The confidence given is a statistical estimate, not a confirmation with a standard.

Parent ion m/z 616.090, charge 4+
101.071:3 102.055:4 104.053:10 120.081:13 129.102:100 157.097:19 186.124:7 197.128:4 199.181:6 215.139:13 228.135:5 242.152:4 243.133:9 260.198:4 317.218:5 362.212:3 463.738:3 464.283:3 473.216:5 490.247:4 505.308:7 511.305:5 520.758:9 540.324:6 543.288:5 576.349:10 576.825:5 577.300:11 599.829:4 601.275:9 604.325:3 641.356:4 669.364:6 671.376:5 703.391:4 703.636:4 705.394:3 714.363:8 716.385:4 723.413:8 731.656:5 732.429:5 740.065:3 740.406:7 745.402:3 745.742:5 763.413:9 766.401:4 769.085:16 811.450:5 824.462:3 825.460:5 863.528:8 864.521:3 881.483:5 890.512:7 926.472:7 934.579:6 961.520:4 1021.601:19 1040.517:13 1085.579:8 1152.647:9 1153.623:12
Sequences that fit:
- GVAARLQEAADNLMSAGKTLFGKI	probable
Modifications: none | Monoisotopic mass: 2460.3159 Da | Matched intensity: 53% | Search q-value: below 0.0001 | Protein match: Fructose-bisphosphate aldolase (Amuc_0721, B2UQ23) | Protein positions: 320-343 | Organism: Akkermansia muciniphila | Observed mass: 2460.331 Da | Residues whose order the peaks leave open: G1-V2, A4-E8, A9-L13, G17-L20, K23-I24
Fragment ions:
101.071: imm(Q)
102.055: imm(E)
104.053: imm(M)
120.081: imm(F)
129.102: a(2)
157.097: b(2)
186.124: int. GK
197.128: int. TL-H2O
215.139: int. TL
228.135: b(3)
242.152: int. LQ
260.198: y(2)
317.218: y(3)
464.283: y(4)
511.305: y(10)++
576.825: y(11)++
745.402: y(21)+++
745.742: y(21)+++ isotope
769.085: y(22)+++
825.460: b(8)
863.528: y(8)
934.579: y(9)
1021.601: y(10)
1152.647: y(11)

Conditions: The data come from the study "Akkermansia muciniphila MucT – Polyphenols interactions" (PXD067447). This sample is of Akkermansia muciniphila ATCC BAA-835 origin. Recorded for this sample: strain: MucT (ATCC BAA-835); material: cells; medium: basal medium; treatment: vehicle control; time: 21 h. Enzyme: trypsin. The peptide ions were fragmented by HCD; the mass spectrometer was Orbitrap Exploris 480.